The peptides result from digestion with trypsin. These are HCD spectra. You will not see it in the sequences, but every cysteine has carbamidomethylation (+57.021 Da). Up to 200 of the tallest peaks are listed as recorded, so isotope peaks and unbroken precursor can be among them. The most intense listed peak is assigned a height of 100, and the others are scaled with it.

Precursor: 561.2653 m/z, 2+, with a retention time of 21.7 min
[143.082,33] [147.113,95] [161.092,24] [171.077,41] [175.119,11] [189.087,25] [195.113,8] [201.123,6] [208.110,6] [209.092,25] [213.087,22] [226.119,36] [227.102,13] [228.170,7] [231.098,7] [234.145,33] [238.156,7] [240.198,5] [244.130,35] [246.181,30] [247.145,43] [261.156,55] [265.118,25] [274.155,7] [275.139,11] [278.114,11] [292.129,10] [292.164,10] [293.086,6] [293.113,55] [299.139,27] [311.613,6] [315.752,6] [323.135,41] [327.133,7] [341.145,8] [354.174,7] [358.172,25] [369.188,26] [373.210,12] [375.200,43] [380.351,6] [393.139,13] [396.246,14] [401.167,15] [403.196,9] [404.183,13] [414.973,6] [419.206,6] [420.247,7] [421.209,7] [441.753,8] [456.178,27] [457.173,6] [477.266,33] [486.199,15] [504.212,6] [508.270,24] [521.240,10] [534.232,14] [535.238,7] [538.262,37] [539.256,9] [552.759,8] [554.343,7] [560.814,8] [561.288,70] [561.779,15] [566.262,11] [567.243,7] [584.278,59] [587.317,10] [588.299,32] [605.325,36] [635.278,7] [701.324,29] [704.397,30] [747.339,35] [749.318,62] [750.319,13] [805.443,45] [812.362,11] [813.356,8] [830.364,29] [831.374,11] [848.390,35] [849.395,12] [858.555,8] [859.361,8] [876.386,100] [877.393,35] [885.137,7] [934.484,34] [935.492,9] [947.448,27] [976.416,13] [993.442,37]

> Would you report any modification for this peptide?
Yes, the peptide has deamidation on Q3.

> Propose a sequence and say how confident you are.
KYQ[Deamidated]YYNNK (confident)

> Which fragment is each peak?
y1 (147.113), y2 (261.156), y3 (375.200), y4 (538.262), y5 (701.324), y6 (830.364), y7 (993.442), b2 (292.164), b3 (421.209), b4 (584.278), b5 (747.339), y2-NH3 (244.130), y3-NH3 (358.172), y4-NH3 (521.240), y6-NH3 (813.356), y7-NH3 (976.416), b2-H2O (274.155), b2-NH3 (275.139), b3-H2O (403.196), b3-NH3 (404.183), b4-H2O (566.262), b4-NH3 (567.243), precursor-NH3^2 (552.759), int YQ[Deamidated]Y (456.178), y6 isotope (831.374)